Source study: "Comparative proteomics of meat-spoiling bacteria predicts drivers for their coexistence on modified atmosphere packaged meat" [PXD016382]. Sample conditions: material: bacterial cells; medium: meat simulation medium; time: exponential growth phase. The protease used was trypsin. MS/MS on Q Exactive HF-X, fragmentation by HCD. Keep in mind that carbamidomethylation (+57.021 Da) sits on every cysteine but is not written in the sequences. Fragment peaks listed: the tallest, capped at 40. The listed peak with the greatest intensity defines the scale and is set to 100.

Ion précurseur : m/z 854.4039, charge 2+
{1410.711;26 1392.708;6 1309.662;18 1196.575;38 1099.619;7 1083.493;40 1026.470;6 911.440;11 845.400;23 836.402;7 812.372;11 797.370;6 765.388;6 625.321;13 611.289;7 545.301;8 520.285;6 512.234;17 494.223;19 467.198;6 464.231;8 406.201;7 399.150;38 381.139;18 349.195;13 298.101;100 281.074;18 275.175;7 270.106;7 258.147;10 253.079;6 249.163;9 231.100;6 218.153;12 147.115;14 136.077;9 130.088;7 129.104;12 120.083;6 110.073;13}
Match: CHTILGDVSNFDMAK, 0.99
Mods: only the fixed ones; Calculated monoisotopic mass: 1706.7756 Da; Explained intensity: 81%; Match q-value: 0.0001; Taxon: Carnobacterium maltaromaticum; Observed mass: 1706.793 Da; Order not fixed by the main ion series: C1-H2, S9-N10, F11-D12
Fragment ions: 298.10 [b2], 1083.49 [y10], 399.15 [b3], 1196.58 [y11], 1410.71 [y13], 845.40 [precursor-H2O++], 494.22 [b4-H2O], 1309.66 [y12], 381.14 [b3-H2O], 512.23 [b4], 147.12 [y1], 349.20 [y3], 110.07 [H immonium], 625.32 [b5], 218.15 [y2], 129.10 [y1-H2O], 812.37 [y7], 911.44 [y8], 270.11 [a2], 130.09 [y1-NH3], 611.29 [y5], 765.39 [y14-H2O++], 1392.71 [y13-H2O], 797.37 [b7], 120.08 [F immonium], 1026.47 [y9]